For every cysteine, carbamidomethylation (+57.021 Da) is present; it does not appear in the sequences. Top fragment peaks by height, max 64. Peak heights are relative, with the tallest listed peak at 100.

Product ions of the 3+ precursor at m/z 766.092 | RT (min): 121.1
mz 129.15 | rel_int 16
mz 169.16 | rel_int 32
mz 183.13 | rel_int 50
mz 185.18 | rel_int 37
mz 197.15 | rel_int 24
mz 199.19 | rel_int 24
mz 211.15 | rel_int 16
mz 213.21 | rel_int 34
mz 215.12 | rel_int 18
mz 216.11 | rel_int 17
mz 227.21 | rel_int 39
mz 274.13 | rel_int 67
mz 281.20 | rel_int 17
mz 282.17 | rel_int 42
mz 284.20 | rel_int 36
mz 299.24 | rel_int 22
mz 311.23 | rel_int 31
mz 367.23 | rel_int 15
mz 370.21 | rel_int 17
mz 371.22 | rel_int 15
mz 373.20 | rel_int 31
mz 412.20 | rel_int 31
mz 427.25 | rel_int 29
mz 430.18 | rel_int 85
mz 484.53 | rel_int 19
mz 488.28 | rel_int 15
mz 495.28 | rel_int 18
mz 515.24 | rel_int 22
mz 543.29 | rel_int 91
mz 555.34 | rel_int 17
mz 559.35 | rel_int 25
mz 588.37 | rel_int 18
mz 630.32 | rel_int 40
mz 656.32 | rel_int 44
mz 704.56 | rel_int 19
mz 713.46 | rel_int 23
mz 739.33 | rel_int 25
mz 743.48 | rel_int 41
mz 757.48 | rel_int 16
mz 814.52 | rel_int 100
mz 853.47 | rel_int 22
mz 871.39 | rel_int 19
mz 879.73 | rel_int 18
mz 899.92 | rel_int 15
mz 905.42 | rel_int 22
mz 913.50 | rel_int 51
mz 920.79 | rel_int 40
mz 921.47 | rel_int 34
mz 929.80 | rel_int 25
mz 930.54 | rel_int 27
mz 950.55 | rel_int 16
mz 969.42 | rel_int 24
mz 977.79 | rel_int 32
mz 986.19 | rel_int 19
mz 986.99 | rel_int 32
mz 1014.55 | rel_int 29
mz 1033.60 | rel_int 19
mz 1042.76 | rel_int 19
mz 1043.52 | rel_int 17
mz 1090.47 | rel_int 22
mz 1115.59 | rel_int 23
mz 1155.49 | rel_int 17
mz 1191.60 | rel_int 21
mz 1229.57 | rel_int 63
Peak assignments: {"y4": 488.28, "y5": 559.35, "y6": 630.32, "y7": 743.48, "y8": 814.52, "y9": 913.50, "y10": 1014.55, "y11": 1115.59, "y12": 1229.57, "y14²⁺": 713.46, "b2": 274.13, "b3": 373.20, "b4": 430.18, "b5": 543.29, "b6": 656.32, "b7": 757.48, "b8": 871.39, "b18²⁺": 905.42, "b19²⁺": 969.42, "y1-H2O": 129.15, "y14-H2O²⁺": 704.56, "b4-H2O": 412.20, "b7-H2O": 739.33, "b8-H2O": 853.47, "b9-H2O": 950.55, "a5": 515.24}
Suggested sequence: (+42.01)-ACVGIITNPVNTTVAIAAEVLK - fairly confident
Chemical formula: C101H174N26O32S; Backbone bonds with an ion: 17 of 21; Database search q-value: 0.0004; Measured neutral mass: 2295.254 Da

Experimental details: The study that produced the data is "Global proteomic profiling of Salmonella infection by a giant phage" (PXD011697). organism=Salmonella phage SPN3US. Experimental condition: material: cells; medium: M9CA medium with glucose. Digest: trypsin. Which instrument? Orbitrap Fusion Lumos. Fragment masses are of low resolution, good to about 0.5 m/z.